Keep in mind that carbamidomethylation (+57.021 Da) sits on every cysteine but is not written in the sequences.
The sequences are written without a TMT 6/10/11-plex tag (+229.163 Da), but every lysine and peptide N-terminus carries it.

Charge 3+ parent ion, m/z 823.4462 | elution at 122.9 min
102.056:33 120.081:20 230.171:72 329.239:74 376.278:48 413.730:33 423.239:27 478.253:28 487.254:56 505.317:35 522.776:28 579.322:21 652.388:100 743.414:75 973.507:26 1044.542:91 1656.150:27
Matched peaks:
- imm. E, 102.056
- imm. F, 120.081
- whole tag, 230.171
- b1, 329.239
- y1, 376.278
- y2, 505.317
- y3, 652.388
- b5, 743.414
- b7, 973.507
- b8, 1044.542
Interpretation: VPSTETEALASSLMGLFEK - highly likely
Modifications: only the fixed ones
Share of listed intensity explained: 72%
Bonds covered: 7 of 18
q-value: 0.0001
Protein: Rab GDP dissociation inhibitor (gdi2, Q7ZVL9)
Organism: Danio rerio

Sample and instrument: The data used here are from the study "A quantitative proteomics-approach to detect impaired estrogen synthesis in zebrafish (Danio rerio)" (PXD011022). Taxonomy: Danio rerio. Sample details: material: liver; time: 21 days exposure. The proteins were cleaved with trypsin. Spectrometer: Q Exactive.